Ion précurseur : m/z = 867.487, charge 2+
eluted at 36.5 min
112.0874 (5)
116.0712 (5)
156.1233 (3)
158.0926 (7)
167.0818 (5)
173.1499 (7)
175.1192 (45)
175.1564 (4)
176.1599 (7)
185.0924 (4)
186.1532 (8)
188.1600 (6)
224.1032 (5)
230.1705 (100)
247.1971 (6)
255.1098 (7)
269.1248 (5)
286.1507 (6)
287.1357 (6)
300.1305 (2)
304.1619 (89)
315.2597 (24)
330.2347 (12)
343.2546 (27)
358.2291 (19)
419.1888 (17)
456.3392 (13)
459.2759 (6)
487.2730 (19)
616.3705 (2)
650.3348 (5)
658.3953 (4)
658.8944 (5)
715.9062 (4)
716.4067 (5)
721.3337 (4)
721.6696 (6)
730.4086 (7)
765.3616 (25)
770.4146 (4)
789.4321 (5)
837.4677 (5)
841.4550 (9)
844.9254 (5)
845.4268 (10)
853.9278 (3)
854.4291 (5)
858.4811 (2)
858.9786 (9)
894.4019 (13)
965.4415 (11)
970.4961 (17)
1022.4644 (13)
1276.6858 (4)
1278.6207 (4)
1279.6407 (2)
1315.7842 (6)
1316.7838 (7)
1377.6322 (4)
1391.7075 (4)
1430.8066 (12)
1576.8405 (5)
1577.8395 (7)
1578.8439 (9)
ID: (tmt)-IIC(cam)NLK(tmt)DDER
Confidence in the match: 99%
Chemical formula: C68[13C]8H130N18[15N]2O23S | Calculated monoisotopic mass: 1732.9548 Da | Explained intensity: 58% | Bond coverage: 7 of 9 | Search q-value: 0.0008 | Protein match: Thioredoxin reductase 1, cytoplasmic (Txnrd1, Q9JMH6) | Residues: 539-548 | Species: Mus musculus | Observed mass: 1732.959 Da | Order not fixed by the main ion series: L5-D7
Matched peaks: 175.1192 y1; 304.1619 y2; 419.1888 y3; 1278.6207 y8; 1391.7075 y9; 343.2546 b1; 456.3392 b2; 616.3705 b3; 730.4086 b4; 1315.7842 b7; 658.3953 b7^2+; 1430.8066 b8; 715.9062 b8^2+; 158.0926 y1-NH3; 286.1507 y2-H2O; 287.1357 y2-NH3; 315.2597 a1; 858.4811 prec-H2O^2+; 858.9786 prec-NH3^2+; 112.0874 imm. R-NH3; 230.1705 tag ion; 658.8944 b7^2+ isotope; 716.4067 b8^2+ isotope; 1316.7838 b7 isotope

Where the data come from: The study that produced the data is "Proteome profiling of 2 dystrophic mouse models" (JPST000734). Taxon: Mus musculus. Conditions of this sample: strain: C57BL/6 background; material: tibialis anterior muscle; health: mixed: healthy and Duchenne muscular dystrophy models; time: 16 weeks of age; multiplexed genotypes: wild type, mdx, mdx52 (3 mice each); fraction: IEF fraction 64. Digest: trypsin. Mass spectrometer Q Exactive, fragmentation HCD.